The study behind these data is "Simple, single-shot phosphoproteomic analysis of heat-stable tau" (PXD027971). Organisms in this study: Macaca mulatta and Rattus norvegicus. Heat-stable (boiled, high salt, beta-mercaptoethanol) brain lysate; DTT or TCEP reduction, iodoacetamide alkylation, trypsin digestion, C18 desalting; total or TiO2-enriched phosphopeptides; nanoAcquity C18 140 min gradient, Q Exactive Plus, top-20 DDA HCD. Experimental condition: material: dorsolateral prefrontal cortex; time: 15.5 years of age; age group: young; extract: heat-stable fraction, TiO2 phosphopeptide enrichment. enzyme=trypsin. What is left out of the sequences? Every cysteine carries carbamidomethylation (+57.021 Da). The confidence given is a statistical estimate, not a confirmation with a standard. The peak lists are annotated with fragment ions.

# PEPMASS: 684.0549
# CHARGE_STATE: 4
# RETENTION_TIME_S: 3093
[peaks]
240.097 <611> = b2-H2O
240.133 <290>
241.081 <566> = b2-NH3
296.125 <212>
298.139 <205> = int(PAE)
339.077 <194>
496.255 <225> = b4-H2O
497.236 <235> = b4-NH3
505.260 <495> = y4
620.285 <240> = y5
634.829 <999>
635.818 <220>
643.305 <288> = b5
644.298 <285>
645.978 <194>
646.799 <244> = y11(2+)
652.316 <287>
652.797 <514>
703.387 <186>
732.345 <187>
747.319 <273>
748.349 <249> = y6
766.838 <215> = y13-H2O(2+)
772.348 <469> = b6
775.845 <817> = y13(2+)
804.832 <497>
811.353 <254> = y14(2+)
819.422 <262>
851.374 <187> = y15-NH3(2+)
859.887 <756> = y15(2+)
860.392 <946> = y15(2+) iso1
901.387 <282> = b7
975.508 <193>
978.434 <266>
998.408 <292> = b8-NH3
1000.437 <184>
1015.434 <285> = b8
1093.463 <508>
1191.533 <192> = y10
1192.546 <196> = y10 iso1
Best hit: (ac)-SQKQEEENPAEETGEEKQDTQEK - very high
Modified residues: acetylation on the N-terminus; Monoisotopic mass: 2732.1897 Da; Error: +0.3 ppm; Matched intensity: 59%; Backbone bonds with an ion: 11 of 22; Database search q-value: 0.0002; Neutral mass: 2732.190 Da